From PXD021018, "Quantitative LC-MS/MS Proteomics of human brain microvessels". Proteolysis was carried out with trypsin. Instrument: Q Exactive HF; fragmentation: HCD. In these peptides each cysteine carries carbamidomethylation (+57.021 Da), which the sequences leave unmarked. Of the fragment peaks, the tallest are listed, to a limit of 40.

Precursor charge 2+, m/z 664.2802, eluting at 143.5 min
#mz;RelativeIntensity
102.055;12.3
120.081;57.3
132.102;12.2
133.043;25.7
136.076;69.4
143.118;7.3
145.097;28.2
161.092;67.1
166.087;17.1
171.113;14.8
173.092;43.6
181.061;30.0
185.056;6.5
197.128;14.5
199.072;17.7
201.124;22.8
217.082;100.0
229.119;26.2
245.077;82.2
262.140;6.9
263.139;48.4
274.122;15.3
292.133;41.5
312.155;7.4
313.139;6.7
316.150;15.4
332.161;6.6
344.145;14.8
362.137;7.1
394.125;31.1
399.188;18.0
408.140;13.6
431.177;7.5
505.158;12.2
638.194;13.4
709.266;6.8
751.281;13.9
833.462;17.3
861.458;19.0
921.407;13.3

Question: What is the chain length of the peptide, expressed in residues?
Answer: 12 amino acid residues.

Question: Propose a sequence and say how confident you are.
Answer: DEYDDLSDLTAA
Estimated confidence: 0.99

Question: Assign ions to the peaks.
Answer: imm(E) 102.055 | imm(Y) 136.076 | y2 161.092 | a2 217.082 | b2 245.077 | y3 262.140 | int. DLS 316.150 | int. DDL 344.145 | int. YDD 394.125 | b3 408.140 | int. DDLS 431.177 | b4-H2O 505.158 | b5 638.194 | b6 751.281

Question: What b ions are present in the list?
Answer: b2, b3, b5 and b6.

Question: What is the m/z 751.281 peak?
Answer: mz=751.281; ion=b6; description=the first 6 residues (DEYDDL), charge 1+

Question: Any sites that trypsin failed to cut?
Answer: None.